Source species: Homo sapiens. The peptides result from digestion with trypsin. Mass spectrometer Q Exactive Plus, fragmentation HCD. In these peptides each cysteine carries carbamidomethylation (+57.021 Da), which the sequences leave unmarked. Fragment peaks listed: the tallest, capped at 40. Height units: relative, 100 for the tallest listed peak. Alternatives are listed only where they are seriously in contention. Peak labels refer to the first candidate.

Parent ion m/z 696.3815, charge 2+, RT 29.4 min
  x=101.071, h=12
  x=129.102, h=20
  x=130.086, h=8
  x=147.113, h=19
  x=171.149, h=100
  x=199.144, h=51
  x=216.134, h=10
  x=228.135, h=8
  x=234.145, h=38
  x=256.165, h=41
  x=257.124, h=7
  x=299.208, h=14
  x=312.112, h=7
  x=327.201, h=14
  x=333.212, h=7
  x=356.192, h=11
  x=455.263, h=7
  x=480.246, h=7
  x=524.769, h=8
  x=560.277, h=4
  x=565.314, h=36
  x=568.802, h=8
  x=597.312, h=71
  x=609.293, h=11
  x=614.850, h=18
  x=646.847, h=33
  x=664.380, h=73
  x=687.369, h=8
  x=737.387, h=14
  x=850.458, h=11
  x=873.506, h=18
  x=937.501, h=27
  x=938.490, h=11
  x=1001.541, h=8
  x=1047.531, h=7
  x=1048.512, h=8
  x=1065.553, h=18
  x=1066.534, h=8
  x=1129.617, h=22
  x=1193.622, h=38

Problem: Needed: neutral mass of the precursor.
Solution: Computed: 1390.748 Da. Method: (m/z − 1.00728) × 2.

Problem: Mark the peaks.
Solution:
ion	m/z
imm Q	101.071
y1-H2O	129.102
y1-NH3	130.086
y1	147.113
a2	171.149
b2	199.144
y2-H2O	216.134
int VGA	228.135
y2	234.145
b3	256.165
int GAQ	257.124
a4	299.208
b4	327.201
y3	333.212
int VGAQ	356.192
b5	455.263
y4	480.246
y9-NH3++	524.769
y11-CH4SO++	565.314
y10++	568.802
y11++	597.312
y5	609.293
y12-CH4SO++	614.850
y12++	646.847
p-CH4SO++	664.380
p-H2O++	687.369
y6	737.387
y7	850.458
y8-CH4SO	873.506
y8	937.501
y9	1065.553
y11-CH4SO	1129.617
y11	1193.622

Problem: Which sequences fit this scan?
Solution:
1) VVGAQSLKEM(ox)VSK, 99%

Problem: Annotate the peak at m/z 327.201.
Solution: Peak at m/z 327.201, assigned b4: the first 4 residues (VVGA), charge 1+.

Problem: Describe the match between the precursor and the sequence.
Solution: Theory gives m/z 696.3818; the error is then -0.4 ppm.

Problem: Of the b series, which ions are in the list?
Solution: b2, b3, b4 and b5.